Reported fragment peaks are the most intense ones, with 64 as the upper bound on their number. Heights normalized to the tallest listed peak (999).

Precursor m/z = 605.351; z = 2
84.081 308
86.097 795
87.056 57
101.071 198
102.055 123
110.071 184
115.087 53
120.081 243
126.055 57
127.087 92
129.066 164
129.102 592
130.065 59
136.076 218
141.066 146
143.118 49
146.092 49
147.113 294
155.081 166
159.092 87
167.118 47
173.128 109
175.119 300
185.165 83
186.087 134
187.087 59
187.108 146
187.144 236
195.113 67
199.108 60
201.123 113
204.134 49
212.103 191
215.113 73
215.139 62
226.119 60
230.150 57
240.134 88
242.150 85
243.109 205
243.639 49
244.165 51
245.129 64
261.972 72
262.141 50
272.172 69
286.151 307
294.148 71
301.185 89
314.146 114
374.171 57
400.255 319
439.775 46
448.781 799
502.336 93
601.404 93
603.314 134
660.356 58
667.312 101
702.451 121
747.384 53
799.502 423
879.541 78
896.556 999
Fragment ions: y1 +R = 175.119; y4 +TLL = 502.336; y5 +V = 601.404; y6 +T = 702.451; y7 +P = 799.502; y7++ = 400.255; y8 +P = 896.556; y8++ = 448.781; b2 +GA = 129.066; b3 +G = 186.087; b4 +G = 243.109; b5 +A = 314.146; y8-H2O++ = 439.775; a2 = 101.071; a4 = 215.113; a5 = 286.151; int PP-CO = 167.118; int TV-CO = 173.128; int TL-CO = 187.144; int PP = 195.113; int PT = 199.108; int TV = 201.123; int TL = 215.139; int GAP = 226.119; immonium L/I = 86.097
Proposed peptide: GAGGAPPTVTLLR (99%)
Molecular formula: C53H92N16O16; Calculated monoisotopic mass: 1208.6877 Da; Intensity explained: 57%; Bonds covered: 9 of 12; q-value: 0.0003; Residues the ladder does not order: G1-A2, T10-L12

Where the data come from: Species sampled: Canis lupus familiaris. Experimental condition: material: secretome (conditioned medium) of adipose-derived mesenchymal stem cells; medium: DMEM low glucose. enzyme=trypsin. Acquisition was done on Q Exactive Plus.